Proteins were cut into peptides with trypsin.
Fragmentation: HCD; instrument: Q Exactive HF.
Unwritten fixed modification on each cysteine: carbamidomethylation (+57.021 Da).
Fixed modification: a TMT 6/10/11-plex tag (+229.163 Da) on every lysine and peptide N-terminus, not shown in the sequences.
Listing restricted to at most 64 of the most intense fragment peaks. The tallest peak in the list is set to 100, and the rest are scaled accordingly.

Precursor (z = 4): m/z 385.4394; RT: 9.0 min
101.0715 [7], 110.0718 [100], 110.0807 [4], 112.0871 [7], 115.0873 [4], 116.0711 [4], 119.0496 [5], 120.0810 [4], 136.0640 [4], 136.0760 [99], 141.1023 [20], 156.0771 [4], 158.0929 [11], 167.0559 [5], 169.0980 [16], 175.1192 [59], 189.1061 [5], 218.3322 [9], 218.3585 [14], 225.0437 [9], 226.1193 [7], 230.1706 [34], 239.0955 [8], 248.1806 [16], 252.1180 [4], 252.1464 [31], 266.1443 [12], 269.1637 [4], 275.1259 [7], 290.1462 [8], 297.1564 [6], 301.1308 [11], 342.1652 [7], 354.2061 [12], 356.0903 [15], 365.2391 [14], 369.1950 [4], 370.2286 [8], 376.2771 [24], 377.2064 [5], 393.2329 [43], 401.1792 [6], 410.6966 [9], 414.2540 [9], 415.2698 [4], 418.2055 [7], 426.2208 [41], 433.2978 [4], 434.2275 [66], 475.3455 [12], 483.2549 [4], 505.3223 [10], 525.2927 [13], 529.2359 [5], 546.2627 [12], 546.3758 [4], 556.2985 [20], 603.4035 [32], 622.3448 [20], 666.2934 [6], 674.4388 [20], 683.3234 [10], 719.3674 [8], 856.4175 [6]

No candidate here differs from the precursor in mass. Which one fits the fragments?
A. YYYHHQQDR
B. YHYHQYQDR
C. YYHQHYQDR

YYYHHQQDR (A).

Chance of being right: 99%
Matched peaks: 101.0715 is Q immonium, 110.0718 is H immonium, 112.0871 is R-NH3 immonium, 136.0760 is Y immonium, 158.0929 is y1-NH3, 175.1192 is y1, 230.1706 is cleaved tag, 275.1259 is int. HH, 290.1462 is y2, 301.1308 is int. YH, 342.1652 is y5 2+, 365.2391 is a1, 393.2329 is b1, 401.1792 is y3-NH3, 410.6966 is y6 2+, 418.2055 is y3, 529.2359 is y4-NH3, 546.2627 is y4, 556.2985 is b2, 666.2934 is y5-NH3, 683.3234 is y5, 719.3674 is b3, 856.4175 is b4